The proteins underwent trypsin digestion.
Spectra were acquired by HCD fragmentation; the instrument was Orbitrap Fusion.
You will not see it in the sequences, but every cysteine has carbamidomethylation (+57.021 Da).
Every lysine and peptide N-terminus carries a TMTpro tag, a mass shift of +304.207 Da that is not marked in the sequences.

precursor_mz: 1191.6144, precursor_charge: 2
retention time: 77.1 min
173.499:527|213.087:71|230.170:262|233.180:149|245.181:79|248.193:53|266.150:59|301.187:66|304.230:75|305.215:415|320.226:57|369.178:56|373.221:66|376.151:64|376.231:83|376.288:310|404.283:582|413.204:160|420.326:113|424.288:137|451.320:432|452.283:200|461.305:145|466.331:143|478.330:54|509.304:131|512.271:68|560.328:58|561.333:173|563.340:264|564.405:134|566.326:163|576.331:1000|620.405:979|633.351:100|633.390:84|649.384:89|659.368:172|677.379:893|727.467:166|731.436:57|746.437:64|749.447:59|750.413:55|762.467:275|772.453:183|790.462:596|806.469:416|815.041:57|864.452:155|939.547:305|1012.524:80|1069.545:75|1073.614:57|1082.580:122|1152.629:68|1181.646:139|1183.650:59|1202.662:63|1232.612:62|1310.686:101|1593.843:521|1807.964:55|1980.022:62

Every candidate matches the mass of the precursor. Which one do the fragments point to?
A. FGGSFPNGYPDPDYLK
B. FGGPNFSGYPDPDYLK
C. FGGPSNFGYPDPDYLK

C
Matched b and y fragment ions: 7 for A, 7 for B and 9 for C.

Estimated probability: 99%
Explained peaks: 451.32 [y1], 305.22 [cleaved tag], 939.55 [y5], 452.28 [b1], 727.47 [y3], 566.33 [b3], 864.45 [b6], 424.29 [a1], 564.41 [y2], 509.30 [b2], 750.41 [b5]